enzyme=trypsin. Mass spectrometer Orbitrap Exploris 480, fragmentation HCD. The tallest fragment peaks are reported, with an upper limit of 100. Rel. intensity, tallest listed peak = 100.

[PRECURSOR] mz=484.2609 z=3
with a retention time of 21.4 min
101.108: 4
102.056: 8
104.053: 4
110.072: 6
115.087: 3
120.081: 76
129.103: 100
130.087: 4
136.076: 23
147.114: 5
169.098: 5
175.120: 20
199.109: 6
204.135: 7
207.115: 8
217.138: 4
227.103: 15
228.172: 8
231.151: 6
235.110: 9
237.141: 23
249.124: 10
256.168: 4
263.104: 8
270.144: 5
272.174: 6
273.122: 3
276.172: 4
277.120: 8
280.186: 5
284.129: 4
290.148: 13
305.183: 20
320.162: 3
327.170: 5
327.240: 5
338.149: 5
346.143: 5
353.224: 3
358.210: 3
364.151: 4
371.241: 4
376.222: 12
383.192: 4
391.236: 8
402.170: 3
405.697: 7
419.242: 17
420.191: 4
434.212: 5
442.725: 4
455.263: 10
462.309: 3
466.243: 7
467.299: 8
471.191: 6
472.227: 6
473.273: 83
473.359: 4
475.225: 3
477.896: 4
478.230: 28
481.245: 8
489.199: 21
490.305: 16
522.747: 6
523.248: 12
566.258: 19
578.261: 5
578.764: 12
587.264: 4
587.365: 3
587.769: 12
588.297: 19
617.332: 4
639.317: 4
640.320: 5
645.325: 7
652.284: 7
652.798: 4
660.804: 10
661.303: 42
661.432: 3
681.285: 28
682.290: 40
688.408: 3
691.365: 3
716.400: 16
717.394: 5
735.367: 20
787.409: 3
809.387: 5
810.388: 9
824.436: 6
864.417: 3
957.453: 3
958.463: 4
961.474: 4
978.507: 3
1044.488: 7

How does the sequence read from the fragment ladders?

The precursor m/z of 484.2609 at charge 3+ translates to a neutral mass of 1449.761 Da.

The y series goes from the C-terminus, and its starting value is water plus a proton (19.018):
y1 147.114: +128.096 = K
y2 204.135: +57.021 = G
y3 305.183: +101.048 = T
y4 376.222: +71.039 = A
y5 473.273: +97.051 = P
y6 588.297: +115.024 = D
y7 735.367: +147.070 = F
y8 864.417: +129.050 = E
y9 961.474: +97.057 = P
Delta (MH+ - last y): 489.29 = a gap (residues unknown)

Reading the b ions from the N-terminus, with a proton (1.007) as the start:
b2 228.172: +227.165 = a gap (could be K + V, in either order)
b3 327.240: +99.068 = V
b4 490.305: +163.065 = Y
b5 587.365: +97.060 = P
b6 716.400: +129.035 = E
b8 978.507: +262.107 = a gap (could be D + F, in either order)

What the steps support is [gap 227.165]VYPEFDPATGK; they leave the rest open.

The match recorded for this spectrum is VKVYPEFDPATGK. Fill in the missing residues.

VK accounts for the 227.165 gap (calc. 227.163).
Its calculated mass is 1449.750 Da, and the precursor gives 1449.761.

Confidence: firm, 99%
Fragment ions: 101.108 -> immonium K, 102.056 -> immonium E, 120.081 -> immonium F, 129.103 -> y1-H2O, 130.087 -> y1-NH3, 136.076 -> immonium Y, 147.114 -> y1, 204.135 -> y2, 228.172 -> b2, 237.141 -> y5++, 270.144 -> internal-PAT, 305.183 -> y3, 327.170 -> internal-PATG, 327.240 -> b3, 358.210 -> y4-H2O, 376.222 -> y4, 391.236 -> internal-KVY, 455.263 -> y5-H2O, 462.309 -> a4, 472.227 -> y9-H2O++, 473.273 -> y5, 481.245 -> b8-NH3++, 489.199 -> internal-PEFD, 490.305 -> b4, 587.365 -> b5, 588.297 -> y6, 688.408 -> a6, 716.400 -> b6, 735.367 -> y7, 864.417 -> y8, 961.474 -> y9, 978.507 -> b8
Likely co-fragmented peptide: KFESFKDFEDR, charge 3, m/z 483.24; its peaks: 175.120 -> y1, 276.172 -> b2, 290.148 -> y2, 566.258 -> y4, 639.317 -> b5, 681.285 -> y5, 809.387 -> y6